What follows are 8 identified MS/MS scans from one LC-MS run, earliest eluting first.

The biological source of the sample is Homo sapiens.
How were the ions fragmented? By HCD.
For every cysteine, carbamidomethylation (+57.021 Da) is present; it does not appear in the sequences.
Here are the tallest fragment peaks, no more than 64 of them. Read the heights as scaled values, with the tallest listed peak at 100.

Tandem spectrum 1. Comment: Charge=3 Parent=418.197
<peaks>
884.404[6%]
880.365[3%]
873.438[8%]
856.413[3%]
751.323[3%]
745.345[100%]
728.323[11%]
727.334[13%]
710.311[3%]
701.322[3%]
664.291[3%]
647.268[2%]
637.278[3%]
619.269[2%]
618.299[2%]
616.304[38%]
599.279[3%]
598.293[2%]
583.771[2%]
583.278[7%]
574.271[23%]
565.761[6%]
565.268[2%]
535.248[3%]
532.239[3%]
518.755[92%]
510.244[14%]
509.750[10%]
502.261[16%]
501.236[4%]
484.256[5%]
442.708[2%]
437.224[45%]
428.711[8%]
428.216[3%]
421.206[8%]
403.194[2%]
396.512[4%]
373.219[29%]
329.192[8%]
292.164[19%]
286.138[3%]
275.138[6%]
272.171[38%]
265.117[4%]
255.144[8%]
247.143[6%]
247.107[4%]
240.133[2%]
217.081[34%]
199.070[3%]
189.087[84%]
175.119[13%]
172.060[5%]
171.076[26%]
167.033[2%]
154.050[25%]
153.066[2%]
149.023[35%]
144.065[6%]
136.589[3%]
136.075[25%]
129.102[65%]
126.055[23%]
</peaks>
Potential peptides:
  SEYKENETPR | confident
Intensity explained: 72%
Taxon: Homo sapiens
Peaks accounted for:
<peaks>
884.404[6%] = unassigned
880.365[3%] = b(7)
873.438[8%] = y(7)
856.413[3%] = y(7)-NH3
751.323[3%] = b(6)
745.345[100%] = y(6)
728.323[11%] = y(6)-NH3
727.334[13%] = y(6)-H2O
710.311[3%] = unassigned
701.322[3%] = unassigned
664.291[3%] = unassigned
647.268[2%] = unassigned
637.278[3%] = b(5)
619.269[2%] = b(5)-H2O
618.299[2%] = unassigned
616.304[38%] = y(5)
599.279[3%] = y(5)-NH3
598.293[2%] = y(5)-H2O
583.771[2%] = unassigned
583.278[7%] = y(9)(2+)
574.271[23%] = y(9)-H2O(2+)
565.761[6%] = unassigned
565.268[2%] = unassigned
535.248[3%] = int YKEN
532.239[3%] = unassigned
518.755[92%] = y(8)(2+)
510.244[14%] = y(8)-NH3(2+)
509.750[10%] = y(8)-H2O(2+)
502.261[16%] = y(4)
501.236[4%] = unassigned
484.256[5%] = y(4)-H2O
442.708[2%] = unassigned
437.224[45%] = y(7)(2+)
428.711[8%] = y(7)-NH3(2+)
428.216[3%] = y(7)-H2O(2+)
421.206[8%] = int EYK
403.194[2%] = int EYK-H2O
396.512[4%] = unassigned
373.219[29%] = y(3)
329.192[8%] = unassigned
292.164[19%] = int YK
286.138[3%] = unassigned
275.138[6%] = unassigned
272.171[38%] = y(2)
265.117[4%] = unassigned
255.144[8%] = y(2)-NH3
247.143[6%] = unassigned
247.107[4%] = unassigned
240.133[2%] = unassigned
217.081[34%] = b(2)
199.070[3%] = b(2)-H2O
189.087[84%] = a(2)
175.119[13%] = y(1)
172.060[5%] = unassigned
171.076[26%] = unassigned
167.033[2%] = unassigned
154.050[25%] = unassigned
153.066[2%] = unassigned
149.023[35%] = unassigned
144.065[6%] = unassigned
136.589[3%] = y(2)(2+)
136.075[25%] = Imm-Y
129.102[65%] = unassigned
126.055[23%] = unassigned
</peaks>

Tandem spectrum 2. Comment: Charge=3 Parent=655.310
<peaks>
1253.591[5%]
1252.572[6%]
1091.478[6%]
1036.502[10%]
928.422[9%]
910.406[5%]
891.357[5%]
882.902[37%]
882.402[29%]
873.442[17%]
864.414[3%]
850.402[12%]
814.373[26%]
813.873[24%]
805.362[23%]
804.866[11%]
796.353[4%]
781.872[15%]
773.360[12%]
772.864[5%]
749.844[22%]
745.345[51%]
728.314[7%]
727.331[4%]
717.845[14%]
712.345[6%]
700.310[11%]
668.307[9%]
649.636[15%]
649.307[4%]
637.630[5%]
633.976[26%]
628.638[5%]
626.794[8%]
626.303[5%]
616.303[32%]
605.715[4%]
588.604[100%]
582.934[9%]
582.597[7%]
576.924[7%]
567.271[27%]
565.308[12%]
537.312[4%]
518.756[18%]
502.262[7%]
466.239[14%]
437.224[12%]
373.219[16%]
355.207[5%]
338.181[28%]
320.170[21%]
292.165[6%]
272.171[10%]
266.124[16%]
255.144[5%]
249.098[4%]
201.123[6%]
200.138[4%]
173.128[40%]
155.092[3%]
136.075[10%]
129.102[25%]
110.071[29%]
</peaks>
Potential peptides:
  SIHQVM[Oxidation]SEYKENETPR | confident
Intensity explained: 86%
Taxon: Homo sapiens
Peaks accounted for:
<peaks>
1253.591[5%] = unassigned
1252.572[6%] = y(10)
1091.478[6%] = b(9)
1036.502[10%] = y(8)
928.422[9%] = b(8)
910.406[5%] = b(8)-H2O
891.357[5%] = unassigned
882.902[37%] = y(14)(2+) 13C
882.402[29%] = y(14)(2+)
873.442[17%] = y(7)
864.414[3%] = b(8)-CH4SO
850.402[12%] = y(14)-CH4SO(2+)
814.373[26%] = y(13)(2+) 13C
813.873[24%] = y(13)(2+)
805.362[23%] = y(13)-NH3(2+)
804.866[11%] = y(13)-H2O(2+)
796.353[4%] = b(13)(2+)
781.872[15%] = y(13)-CH4SO(2+)
773.360[12%] = unassigned
772.864[5%] = unassigned
749.844[22%] = y(12)(2+)
745.345[51%] = y(6)
728.314[7%] = y(6)-NH3
727.331[4%] = y(6)-H2O
717.845[14%] = y(12)-CH4SO(2+)
712.345[6%] = b(6)
700.310[11%] = y(11)(2+)
668.307[9%] = y(11)-CH4SO(2+)
649.636[15%] = p-NH3(3+)
649.307[4%] = p-H2O(3+)
637.630[5%] = unassigned
633.976[26%] = p-CH4SO(3+)
628.638[5%] = unassigned
626.794[8%] = y(10)(2+)
626.303[5%] = y(15)(3+)
616.303[32%] = y(5)
605.715[4%] = unassigned
588.604[100%] = y(14)(3+)
582.934[9%] = unassigned
582.597[7%] = unassigned
576.924[7%] = unassigned
567.271[27%] = unassigned
565.308[12%] = b(5)
537.312[4%] = a(5)
518.756[18%] = y(8)(2+)
502.262[7%] = y(4)
466.239[14%] = b(4)
437.224[12%] = y(7)(2+)
373.219[16%] = y(3)
355.207[5%] = y(3)-H2O
338.181[28%] = b(3)
320.170[21%] = b(3)-H2O
292.165[6%] = int YK
272.171[10%] = y(2)
266.124[16%] = int HQ
255.144[5%] = y(2)-NH3
249.098[4%] = unassigned
201.123[6%] = b(2)
200.138[4%] = unassigned
173.128[40%] = a(2)
155.092[3%] = unassigned
136.075[10%] = Imm-Y
129.102[25%] = unassigned
110.071[29%] = Imm-H
</peaks>

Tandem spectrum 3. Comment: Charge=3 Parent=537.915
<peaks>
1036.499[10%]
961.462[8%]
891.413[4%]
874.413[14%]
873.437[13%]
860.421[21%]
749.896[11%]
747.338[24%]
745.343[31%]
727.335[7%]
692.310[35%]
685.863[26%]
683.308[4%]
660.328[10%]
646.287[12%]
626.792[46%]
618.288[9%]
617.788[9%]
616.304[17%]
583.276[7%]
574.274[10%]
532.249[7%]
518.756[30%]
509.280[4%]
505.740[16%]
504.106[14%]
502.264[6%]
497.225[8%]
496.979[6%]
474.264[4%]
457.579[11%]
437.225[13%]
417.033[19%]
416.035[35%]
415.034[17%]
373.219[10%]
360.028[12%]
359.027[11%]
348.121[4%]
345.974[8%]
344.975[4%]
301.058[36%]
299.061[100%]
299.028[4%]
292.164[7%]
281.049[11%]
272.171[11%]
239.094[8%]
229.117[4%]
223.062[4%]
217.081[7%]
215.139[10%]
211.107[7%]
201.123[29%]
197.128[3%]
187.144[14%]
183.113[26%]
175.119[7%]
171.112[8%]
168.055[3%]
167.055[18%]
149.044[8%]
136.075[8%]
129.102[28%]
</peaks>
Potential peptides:
  Q[Deamidated]VMSEYKENETPR | confident
Intensity explained: 35%
Taxon: Homo sapiens
Peaks accounted for:
<peaks>
1036.499[10%] = y(8)
961.462[8%] = unassigned
891.413[4%] = unassigned
874.413[14%] = unassigned
873.437[13%] = y(7)
860.421[21%] = unassigned
749.896[11%] = unassigned
747.338[24%] = unassigned
745.343[31%] = y(6)
727.335[7%] = y(6)-H2O
692.310[35%] = y(11)(2+)
685.863[26%] = unassigned
683.308[4%] = y(11)-H2O(2+)
660.328[10%] = unassigned
646.287[12%] = unassigned
626.792[46%] = y(10)(2+)
618.288[9%] = y(10)-NH3(2+)
617.788[9%] = y(10)-H2O(2+)
616.304[17%] = y(5)
583.276[7%] = y(9)(2+)
574.274[10%] = y(9)-H2O(2+)
532.249[7%] = unassigned
518.756[30%] = y(8)(2+)
509.280[4%] = unassigned
505.740[16%] = unassigned
504.106[14%] = unassigned
502.264[6%] = y(4)
497.225[8%] = unassigned
496.979[6%] = unassigned
474.264[4%] = unassigned
457.579[11%] = unassigned
437.225[13%] = y(7)(2+)
417.033[19%] = unassigned
416.035[35%] = unassigned
415.034[17%] = unassigned
373.219[10%] = y(3)
360.028[12%] = unassigned
359.027[11%] = unassigned
348.121[4%] = int MSE
345.974[8%] = unassigned
344.975[4%] = unassigned
301.058[36%] = unassigned
299.061[100%] = unassigned
299.028[4%] = unassigned
292.164[7%] = unassigned
281.049[11%] = unassigned
272.171[11%] = y(2)
239.094[8%] = unassigned
229.117[4%] = b(2)
223.062[4%] = unassigned
217.081[7%] = unassigned
215.139[10%] = unassigned
211.107[7%] = b(2)-H2O
201.123[29%] = a(2)
197.128[3%] = unassigned
187.144[14%] = unassigned
183.113[26%] = unassigned
175.119[7%] = y(1)
171.112[8%] = unassigned
168.055[3%] = unassigned
167.055[18%] = unassigned
149.044[8%] = unassigned
136.075[8%] = Imm-Y
129.102[28%] = unassigned
</peaks>

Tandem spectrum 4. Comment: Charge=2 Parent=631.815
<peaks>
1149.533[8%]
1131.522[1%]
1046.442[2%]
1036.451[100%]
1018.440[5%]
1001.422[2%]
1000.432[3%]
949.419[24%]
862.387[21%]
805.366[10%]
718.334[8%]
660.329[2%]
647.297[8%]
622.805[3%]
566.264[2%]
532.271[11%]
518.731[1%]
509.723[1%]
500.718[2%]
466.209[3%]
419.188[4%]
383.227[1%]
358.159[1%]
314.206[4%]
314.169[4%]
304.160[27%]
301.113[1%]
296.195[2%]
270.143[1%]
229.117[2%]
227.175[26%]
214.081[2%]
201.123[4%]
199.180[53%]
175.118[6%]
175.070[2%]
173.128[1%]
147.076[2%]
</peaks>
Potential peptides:
  ILSSGSADLDER | confident
Intensity explained: 95%
Taxon: Homo sapiens
Peaks accounted for:
<peaks>
1149.533[8%] = y(11)
1131.522[1%] = y(11)-H2O
1046.442[2%] = unassigned
1036.451[100%] = y(10)
1018.440[5%] = y(10)-H2O
1001.422[2%] = unassigned
1000.432[3%] = unassigned
949.419[24%] = y(9)
862.387[21%] = y(8)
805.366[10%] = y(7)
718.334[8%] = y(6)
660.329[2%] = unassigned
647.297[8%] = y(5)
622.805[3%] = p-H2O(2+)
566.264[2%] = y(11)-H2O(2+)
532.271[11%] = y(4)
518.731[1%] = y(10)(2+)
509.723[1%] = y(10)-H2O(2+)
500.718[2%] = unassigned
466.209[3%] = y(9)-H2O(2+)
419.188[4%] = y(3)
383.227[1%] = b(4)-H2O
358.159[1%] = int LDE
314.206[4%] = b(3)
314.169[4%] = unassigned
304.160[27%] = y(2)
301.113[1%] = unassigned
296.195[2%] = b(3)-H2O
270.143[1%] = unassigned
229.117[2%] = int DL
227.175[26%] = b(2)
214.081[2%] = unassigned
201.123[4%] = int LS
199.180[53%] = a(2)
175.118[6%] = y(1)
175.070[2%] = int SS
173.128[1%] = int LS-CO
147.076[2%] = int SS-CO
</peaks>

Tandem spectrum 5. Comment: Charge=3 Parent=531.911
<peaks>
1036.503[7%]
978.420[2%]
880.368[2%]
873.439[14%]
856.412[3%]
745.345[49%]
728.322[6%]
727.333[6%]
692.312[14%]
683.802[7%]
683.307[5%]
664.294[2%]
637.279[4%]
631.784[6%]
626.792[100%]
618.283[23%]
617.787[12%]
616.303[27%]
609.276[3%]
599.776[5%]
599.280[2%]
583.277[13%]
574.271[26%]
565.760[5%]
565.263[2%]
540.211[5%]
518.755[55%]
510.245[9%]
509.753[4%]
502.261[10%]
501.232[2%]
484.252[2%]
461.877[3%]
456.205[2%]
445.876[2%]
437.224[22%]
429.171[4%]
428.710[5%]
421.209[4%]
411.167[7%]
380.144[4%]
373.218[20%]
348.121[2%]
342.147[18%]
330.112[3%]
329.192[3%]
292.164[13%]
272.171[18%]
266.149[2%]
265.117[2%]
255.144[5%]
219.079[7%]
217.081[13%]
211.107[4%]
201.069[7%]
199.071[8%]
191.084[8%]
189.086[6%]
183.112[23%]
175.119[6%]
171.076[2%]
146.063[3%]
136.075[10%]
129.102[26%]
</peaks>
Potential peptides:
  [Gln->pyro-Glu]-QVMSEYKENETPR | confident
Intensity explained: 89%
Taxon: Homo sapiens
Peaks accounted for:
<peaks>
1036.503[7%] = y(8)
978.420[2%] = b(8)
880.368[2%] = unassigned
873.439[14%] = y(7)
856.412[3%] = y(7)-NH3
745.345[49%] = y(6)
728.322[6%] = y(6)-NH3
727.333[6%] = y(6)-H2O
692.312[14%] = y(11)(2+)
683.802[7%] = y(11)-NH3(2+)
683.307[5%] = y(11)-H2O(2+)
664.294[2%] = unassigned
637.279[4%] = unassigned
631.784[6%] = unassigned
626.792[100%] = y(10)(2+)
618.283[23%] = y(10)-NH3(2+)
617.787[12%] = y(10)-H2O(2+)
616.303[27%] = y(5)
609.276[3%] = unassigned
599.776[5%] = unassigned
599.280[2%] = y(5)-NH3
583.277[13%] = y(9)(2+)
574.271[26%] = y(9)-H2O(2+)
565.760[5%] = unassigned
565.263[2%] = unassigned
540.211[5%] = b(5)-H2O
518.755[55%] = y(8)(2+)
510.245[9%] = y(8)-NH3(2+)
509.753[4%] = y(8)-H2O(2+)
502.261[10%] = y(4)
501.232[2%] = int KENE
484.252[2%] = y(4)-H2O
461.877[3%] = y(11)(3+)
456.205[2%] = unassigned
445.876[2%] = unassigned
437.224[22%] = y(7)(2+)
429.171[4%] = unassigned
428.710[5%] = y(7)-NH3(2+)
421.209[4%] = int EYK
411.167[7%] = b(4)-H2O
380.144[4%] = int SEY
373.218[20%] = y(3)
348.121[2%] = int MSE
342.147[18%] = b(3)
330.112[3%] = int MSE-H2O
329.192[3%] = unassigned
292.164[13%] = int YK
272.171[18%] = y(2)
266.149[2%] = unassigned
265.117[2%] = unassigned
255.144[5%] = y(2)-NH3
219.079[7%] = int MS
217.081[13%] = int SE
211.107[4%] = b(2)
201.069[7%] = int MS-H2O
199.071[8%] = int SE-H2O
191.084[8%] = int MS-CO
189.086[6%] = int SE-CO
183.112[23%] = a(2)
175.119[6%] = y(1)
171.076[2%] = unassigned
146.063[3%] = unassigned
136.075[10%] = Imm-Y
129.102[26%] = unassigned
</peaks>

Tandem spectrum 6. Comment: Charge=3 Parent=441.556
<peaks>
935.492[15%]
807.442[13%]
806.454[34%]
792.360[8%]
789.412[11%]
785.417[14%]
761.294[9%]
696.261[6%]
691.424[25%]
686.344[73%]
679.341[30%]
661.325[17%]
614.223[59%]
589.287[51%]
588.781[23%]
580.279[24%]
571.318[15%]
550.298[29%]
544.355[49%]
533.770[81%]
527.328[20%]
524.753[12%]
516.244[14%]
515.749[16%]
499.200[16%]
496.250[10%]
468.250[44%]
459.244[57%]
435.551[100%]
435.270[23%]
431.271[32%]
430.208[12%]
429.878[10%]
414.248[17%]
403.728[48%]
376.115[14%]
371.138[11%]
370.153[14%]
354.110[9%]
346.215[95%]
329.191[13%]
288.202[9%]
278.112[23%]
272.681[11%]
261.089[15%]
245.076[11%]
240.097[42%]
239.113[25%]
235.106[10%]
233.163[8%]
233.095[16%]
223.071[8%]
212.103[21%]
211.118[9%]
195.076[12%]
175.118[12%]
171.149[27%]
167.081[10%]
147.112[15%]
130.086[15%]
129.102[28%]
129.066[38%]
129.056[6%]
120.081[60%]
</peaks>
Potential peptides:
  QQMEDFLRKQ | confident
Intensity explained: 64%
Taxon: Homo sapiens
Peaks accounted for:
<peaks>
935.492[15%] = y(7)
807.442[13%] = unassigned
806.454[34%] = y(6)
792.360[8%] = unassigned
789.412[11%] = unassigned
785.417[14%] = unassigned
761.294[9%] = b(6)-H2O
696.261[6%] = unassigned
691.424[25%] = y(5)
686.344[73%] = unassigned
679.341[30%] = unassigned
661.325[17%] = unassigned
614.223[59%] = b(5)-H2O
589.287[51%] = y(9)-NH3(2+)
588.781[23%] = unassigned
580.279[24%] = b(9)-NH3(2+)
571.318[15%] = unassigned
550.298[29%] = unassigned
544.355[49%] = y(4)
533.770[81%] = y(8)(2+)
527.328[20%] = y(4)-NH3
524.753[12%] = unassigned
516.244[14%] = unassigned
515.749[16%] = unassigned
499.200[16%] = b(4)-H2O
496.250[10%] = unassigned
468.250[44%] = y(7)(2+)
459.244[57%] = y(7)-H2O(2+)
435.551[100%] = p-H2O(3+)
435.270[23%] = unassigned
431.271[32%] = y(3)
430.208[12%] = unassigned
429.878[10%] = unassigned
414.248[17%] = y(3)-NH3
403.728[48%] = y(6)(2+)
376.115[14%] = int MED
371.138[11%] = b(3)-NH3
370.153[14%] = b(3)-H2O
354.110[9%] = unassigned
346.215[95%] = y(5)(2+)
329.191[13%] = unassigned
288.202[9%] = unassigned
278.112[23%] = unassigned
272.681[11%] = y(4)(2+)
261.089[15%] = int ME
245.076[11%] = int ED
240.097[42%] = b(2)-NH3
239.113[25%] = b(2)-H2O
235.106[10%] = unassigned
233.163[8%] = unassigned
233.095[16%] = int ME-CO
223.071[8%] = unassigned
212.103[21%] = unassigned
211.118[9%] = unassigned
195.076[12%] = unassigned
175.118[12%] = unassigned
171.149[27%] = unassigned
167.081[10%] = unassigned
147.112[15%] = unassigned
130.086[15%] = unassigned
129.102[28%] = unassigned
129.066[38%] = y(1)-H2O
129.056[6%] = unassigned
120.081[60%] = Imm-F
</peaks>

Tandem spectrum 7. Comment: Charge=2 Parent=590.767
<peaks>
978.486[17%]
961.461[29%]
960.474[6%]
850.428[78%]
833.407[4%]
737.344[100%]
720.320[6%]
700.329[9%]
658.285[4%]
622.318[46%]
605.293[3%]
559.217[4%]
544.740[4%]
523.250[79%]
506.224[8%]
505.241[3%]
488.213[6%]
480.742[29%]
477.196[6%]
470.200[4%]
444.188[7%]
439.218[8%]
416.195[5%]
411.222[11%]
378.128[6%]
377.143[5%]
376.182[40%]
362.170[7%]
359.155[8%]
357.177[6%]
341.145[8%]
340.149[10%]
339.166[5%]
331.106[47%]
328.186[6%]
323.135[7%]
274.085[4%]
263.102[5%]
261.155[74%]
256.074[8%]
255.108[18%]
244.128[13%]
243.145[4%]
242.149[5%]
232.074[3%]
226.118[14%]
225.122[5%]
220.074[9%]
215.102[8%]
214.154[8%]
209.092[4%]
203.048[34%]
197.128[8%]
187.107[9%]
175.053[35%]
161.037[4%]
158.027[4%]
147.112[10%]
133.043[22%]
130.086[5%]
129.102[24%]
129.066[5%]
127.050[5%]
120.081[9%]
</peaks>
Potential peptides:
  [Acetyl]-CQLDVFDNK | confident
Intensity explained: 83%
Taxon: Homo sapiens
Peaks accounted for:
<peaks>
978.486[17%] = y(8)
961.461[29%] = y(8)-NH3
960.474[6%] = y(8)-H2O
850.428[78%] = y(7)
833.407[4%] = y(7)-NH3
737.344[100%] = y(6)
720.320[6%] = y(6)-NH3
700.329[9%] = unassigned
658.285[4%] = b(5)
622.318[46%] = y(5)
605.293[3%] = y(5)-NH3
559.217[4%] = b(4)
544.740[4%] = unassigned
523.250[79%] = y(4)
506.224[8%] = y(4)-NH3
505.241[3%] = y(4)-H2O
488.213[6%] = unassigned
480.742[29%] = y(8)-H2O(2+)
477.196[6%] = int DVFD
470.200[4%] = unassigned
444.188[7%] = b(3)
439.218[8%] = unassigned
416.195[5%] = a(3)
411.222[11%] = unassigned
378.128[6%] = unassigned
377.143[5%] = int FDN
376.182[40%] = y(3)
362.170[7%] = int DVF
359.155[8%] = y(3)-NH3
357.177[6%] = int QLD
341.145[8%] = unassigned
340.149[10%] = unassigned
339.166[5%] = unassigned
331.106[47%] = b(2)
328.186[6%] = int LDV
323.135[7%] = unassigned
274.085[4%] = unassigned
263.102[5%] = int FD
261.155[74%] = y(2)
256.074[8%] = unassigned
255.108[18%] = unassigned
244.128[13%] = y(2)-NH3
243.145[4%] = y(2)-H2O
242.149[5%] = int QL
232.074[3%] = unassigned
226.118[14%] = unassigned
225.122[5%] = unassigned
220.074[9%] = unassigned
215.102[8%] = int DV
214.154[8%] = int QL-CO
209.092[4%] = unassigned
203.048[34%] = b(1)
197.128[8%] = unassigned
187.107[9%] = int DV-CO
175.053[35%] = a(1)
161.037[4%] = unassigned
158.027[4%] = unassigned
147.112[10%] = y(1)
133.043[22%] = Imm-C(cam)
130.086[5%] = y(1)-NH3
129.102[24%] = y(1)-H2O
129.066[5%] = unassigned
127.050[5%] = unassigned
120.081[9%] = Imm-F
</peaks>

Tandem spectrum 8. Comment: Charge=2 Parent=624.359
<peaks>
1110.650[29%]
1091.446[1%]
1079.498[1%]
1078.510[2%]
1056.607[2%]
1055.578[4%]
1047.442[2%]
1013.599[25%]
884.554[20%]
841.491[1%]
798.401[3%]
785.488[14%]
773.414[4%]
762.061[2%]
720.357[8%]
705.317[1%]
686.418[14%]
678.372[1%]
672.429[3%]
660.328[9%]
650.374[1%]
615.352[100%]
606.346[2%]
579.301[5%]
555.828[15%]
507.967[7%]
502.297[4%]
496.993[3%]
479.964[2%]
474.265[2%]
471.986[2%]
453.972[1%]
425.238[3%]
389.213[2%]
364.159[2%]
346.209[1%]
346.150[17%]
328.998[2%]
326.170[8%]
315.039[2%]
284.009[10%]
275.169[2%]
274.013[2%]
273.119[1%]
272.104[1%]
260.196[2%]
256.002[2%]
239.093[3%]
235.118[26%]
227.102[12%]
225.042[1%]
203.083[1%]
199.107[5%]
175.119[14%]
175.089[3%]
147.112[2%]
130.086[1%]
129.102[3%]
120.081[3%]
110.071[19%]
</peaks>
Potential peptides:
  HPEVVALLVDR | confident
Intensity explained: 76%
Taxon: Homo sapiens
Peaks accounted for:
<peaks>
1110.650[29%] = y(10)
1091.446[1%] = unassigned
1079.498[1%] = unassigned
1078.510[2%] = unassigned
1056.607[2%] = unassigned
1055.578[4%] = b(10)-H2O
1047.442[2%] = unassigned
1013.599[25%] = y(9)
884.554[20%] = y(8)
841.491[1%] = b(8)-H2O
798.401[3%] = unassigned
785.488[14%] = y(7)
773.414[4%] = unassigned
762.061[2%] = unassigned
720.357[8%] = unassigned
705.317[1%] = unassigned
686.418[14%] = y(6)
678.372[1%] = unassigned
672.429[3%] = unassigned
660.328[9%] = unassigned
650.374[1%] = unassigned
615.352[100%] = p-H2O(2+)
606.346[2%] = unassigned
579.301[5%] = unassigned
555.828[15%] = y(10)(2+)
507.967[7%] = unassigned
502.297[4%] = y(4)
496.993[3%] = unassigned
479.964[2%] = unassigned
474.265[2%] = unassigned
471.986[2%] = unassigned
453.972[1%] = unassigned
425.238[3%] = int PEVV
389.213[2%] = y(3)
364.159[2%] = b(3)
346.209[1%] = unassigned
346.150[17%] = b(3)-H2O
328.998[2%] = unassigned
326.170[8%] = int PEV
315.039[2%] = unassigned
284.009[10%] = unassigned
275.169[2%] = unassigned
274.013[2%] = unassigned
273.119[1%] = y(2)-NH3
272.104[1%] = unassigned
260.196[2%] = unassigned
256.002[2%] = unassigned
239.093[3%] = unassigned
235.118[26%] = b(2)
227.102[12%] = int PE
225.042[1%] = unassigned
203.083[1%] = unassigned
199.107[5%] = int PE-CO
175.119[14%] = y(1)
175.089[3%] = unassigned
147.112[2%] = unassigned
130.086[1%] = unassigned
129.102[3%] = unassigned
120.081[3%] = unassigned
110.071[19%] = Imm-H
</peaks>